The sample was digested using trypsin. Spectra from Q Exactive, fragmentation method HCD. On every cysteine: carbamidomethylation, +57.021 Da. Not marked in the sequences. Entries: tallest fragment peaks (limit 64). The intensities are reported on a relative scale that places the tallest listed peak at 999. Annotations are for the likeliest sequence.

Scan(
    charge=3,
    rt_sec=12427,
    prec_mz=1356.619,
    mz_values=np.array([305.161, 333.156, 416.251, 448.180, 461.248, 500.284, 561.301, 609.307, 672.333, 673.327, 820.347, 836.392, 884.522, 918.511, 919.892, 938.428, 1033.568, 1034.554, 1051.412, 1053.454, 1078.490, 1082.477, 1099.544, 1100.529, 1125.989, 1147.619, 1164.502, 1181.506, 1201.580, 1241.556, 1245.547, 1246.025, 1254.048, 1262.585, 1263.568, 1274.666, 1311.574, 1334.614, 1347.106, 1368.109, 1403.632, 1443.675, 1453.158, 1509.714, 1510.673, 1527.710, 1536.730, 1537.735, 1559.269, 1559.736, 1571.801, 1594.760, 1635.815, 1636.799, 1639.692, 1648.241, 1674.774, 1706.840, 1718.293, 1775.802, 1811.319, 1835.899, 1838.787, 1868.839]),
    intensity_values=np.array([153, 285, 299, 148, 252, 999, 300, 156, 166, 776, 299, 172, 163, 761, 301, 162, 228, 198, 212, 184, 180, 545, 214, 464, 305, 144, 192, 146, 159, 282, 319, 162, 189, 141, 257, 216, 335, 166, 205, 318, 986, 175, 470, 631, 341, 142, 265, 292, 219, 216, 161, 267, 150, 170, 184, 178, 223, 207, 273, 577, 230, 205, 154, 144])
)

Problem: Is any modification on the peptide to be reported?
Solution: No, none.

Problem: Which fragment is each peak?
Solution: 305.161 [a4+] | 333.156 [b4+] | 448.180 [b5+] | 500.284 [y4+] | 672.333 [y6+] | 820.347 [y15++] | 919.892 [y17++] | 938.428 [y8+] | 1053.454 [y9+] | 1082.477 [y20++] | 1125.989 [y21++] | 1181.506 [y22-NH3++] | 1245.547 [b13-NH3+] | 1254.048 [y23++] | 1262.585 [b13+] | 1311.574 [y24++] | 1368.109 [y25++] | 1403.632 [y26++] | 1453.158 [y27++] | 1509.714 [y28++] | 1594.760 [y30++] | 1639.692 [y15+] | 1674.774 [y31++] | 1718.293 [y32++] | 1775.802 [b35-H2O++] | 1838.787 [y17+]

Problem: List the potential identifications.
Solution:
* AGGFDANSCAVLVALDQQSPDIAQGVDEADDHEGDPLDR 99%

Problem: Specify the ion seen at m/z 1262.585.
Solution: The ion b13+ gives the peak at m/z 1262.585; it corresponds to the first 13 residues (AGGFDANSCAVLV), charge 1+.

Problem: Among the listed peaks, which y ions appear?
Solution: y4, y6, y8, y9, y15, y17, y20, y21, y23, y24, y25, y26, y27, y28, y30, y31 and y32.